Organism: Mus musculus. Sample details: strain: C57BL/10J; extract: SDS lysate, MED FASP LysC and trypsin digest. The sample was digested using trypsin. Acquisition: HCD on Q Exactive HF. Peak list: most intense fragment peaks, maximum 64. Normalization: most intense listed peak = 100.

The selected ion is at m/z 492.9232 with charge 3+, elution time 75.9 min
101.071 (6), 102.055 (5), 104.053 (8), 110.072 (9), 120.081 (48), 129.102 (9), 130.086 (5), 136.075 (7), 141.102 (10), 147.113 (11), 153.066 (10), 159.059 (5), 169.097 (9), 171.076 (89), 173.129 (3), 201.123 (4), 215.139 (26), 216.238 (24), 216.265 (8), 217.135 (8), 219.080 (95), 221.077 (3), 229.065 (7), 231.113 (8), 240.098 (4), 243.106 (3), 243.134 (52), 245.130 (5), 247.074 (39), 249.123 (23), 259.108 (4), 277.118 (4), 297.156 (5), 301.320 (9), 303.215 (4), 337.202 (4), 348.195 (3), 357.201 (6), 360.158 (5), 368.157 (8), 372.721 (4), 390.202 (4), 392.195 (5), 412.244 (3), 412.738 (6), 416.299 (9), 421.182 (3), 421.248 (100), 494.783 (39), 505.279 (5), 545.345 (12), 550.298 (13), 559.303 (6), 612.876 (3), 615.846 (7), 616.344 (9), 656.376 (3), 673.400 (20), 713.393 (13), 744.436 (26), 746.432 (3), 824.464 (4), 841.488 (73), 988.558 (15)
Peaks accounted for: 147.11 [y1] | 303.22 [y2] | 416.30 [y3] | 545.35 [y4] | 673.40 [y5] | 337.20 [y5++] | 744.44 [y6] | 372.72 [y6++] | 841.49 [y7] | 421.25 [y7++] | 988.56 [y8] | 494.78 [y8++] | 559.30 [y9++] | 615.85 [y10++] | 247.07 [b2] | 360.16 [b3] | 129.10 [y1-H2O] | 130.09 [y1-NH3] | 656.38 [y5-NH3] | 824.46 [y7-NH3] | 412.24 [y7-H2O++] | 412.74 [y7-NH3++] | 550.30 [y9-H2O++] | 229.07 [b2-H2O] | 219.08 [a2] | 141.10 [int PA-CO] | 169.10 [int PA] | 215.14 [int LE-CO] | 217.14 [int ML-CO] | 243.13 [int LE] | 245.13 [int ML] | 249.12 [int EF-CO] | 259.11 [int EF-H2O] | 277.12 [int EF] | 297.16 [int PAQ] | 390.20 [int LEF] | 101.07 [immonium Q] | 102.06 [immonium E] | 104.05 [immonium M] | 120.08 [immonium F] | 616.34 [y10++ iso1]
Peptide: DMLEFPAQELRK [99%]
Elemental formula: C65H105N17O20S
Precursor error: +2.4 ppm
Matched intensity: 76%
Backbone bonds with an ion: 10 of 11